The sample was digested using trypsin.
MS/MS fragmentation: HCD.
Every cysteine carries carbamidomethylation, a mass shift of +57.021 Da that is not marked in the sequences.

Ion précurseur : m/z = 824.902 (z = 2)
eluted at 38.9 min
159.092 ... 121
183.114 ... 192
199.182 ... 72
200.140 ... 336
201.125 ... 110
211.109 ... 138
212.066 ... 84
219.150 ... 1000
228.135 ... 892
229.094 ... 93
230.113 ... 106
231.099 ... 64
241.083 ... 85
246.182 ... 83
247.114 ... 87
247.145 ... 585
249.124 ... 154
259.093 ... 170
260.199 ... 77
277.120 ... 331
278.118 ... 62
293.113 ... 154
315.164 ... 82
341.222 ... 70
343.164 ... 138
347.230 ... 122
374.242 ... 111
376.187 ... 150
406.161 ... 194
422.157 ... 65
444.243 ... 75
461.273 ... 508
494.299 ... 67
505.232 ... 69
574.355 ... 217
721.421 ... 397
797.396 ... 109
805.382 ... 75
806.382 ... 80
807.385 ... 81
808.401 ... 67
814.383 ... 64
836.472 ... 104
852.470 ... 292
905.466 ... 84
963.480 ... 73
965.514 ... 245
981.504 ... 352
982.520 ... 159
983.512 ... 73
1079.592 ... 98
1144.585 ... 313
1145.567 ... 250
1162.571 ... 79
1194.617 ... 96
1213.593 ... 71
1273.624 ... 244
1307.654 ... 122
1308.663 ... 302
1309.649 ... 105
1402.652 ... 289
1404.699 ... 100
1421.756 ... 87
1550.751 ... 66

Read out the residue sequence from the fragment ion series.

Precursor record: m/z 824.902 | charge 2+ | neutral mass 1647.789 Da.

y series read C-terminus first; origin at water plus a proton (19.018):
y2 260.199: +241.181 = tentatively K + L/I, order unknown
y3 374.242: +114.043 = N
y4 461.273: +87.031 = S
y5 574.355: +113.082 = L/I
y6 721.421: +147.066 = F
y7 852.470: +131.049 = M
y8 981.504: +129.034 = E
y9 1144.585: +163.081 = Y
y10 1273.624: +129.039 = E
y11 1402.652: +129.028 = E
Taking the last y ion from MH+ leaves 246.14 = tentatively F + V, order unknown

b series, N-terminal end first, starting from the mass of a proton (1.007):
b2 247.145: +246.138 = tentatively F + V, order unknown
b3 376.187: +129.042 = E
b4 505.232: +129.045 = E

These steps get as far as (246.138 Da)EEYEMFLSN(241.181 Da), leaving the gaps open. L is written for L/I.

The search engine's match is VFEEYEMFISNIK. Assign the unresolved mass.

VF accounts for the 246.138 gap (calc. 246.137).
IK accounts for the 241.181 gap (calc. 241.179).
Total: 1647.785 Da calculated, 1647.789 Da from the precursor.

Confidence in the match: 99%
Explained peaks: 219.150 (a(2)+), 228.135 (NI internal), 247.145 (b(2)+), 461.273 (y(4)+), 721.421 (y(6)+), 981.504 (y(8)+), 200.140 (NI-CO internal), 277.120 (FE internal), 1144.585 (y(9)+), 852.470 (y(7)+), 1402.652 (y(11)+), 1273.624 (y(10)+), 574.355 (y(5)+), 406.161 (FEE internal), 183.114 (IS-H2O internal), 259.093 (EE internal), 249.124 (FE-CO internal), 293.113 (EY internal), 376.187 (b(3)+), 374.242 (y(3)+), 201.125 (IS internal), 241.083 (EE-H2O internal), 260.199 (y(2)+), 444.243 (y(4)-NH3+), 963.480 (y(8)-H2O+), 505.232 (b(4)+), 422.157 (EEY internal), 231.099 (EE-CO internal)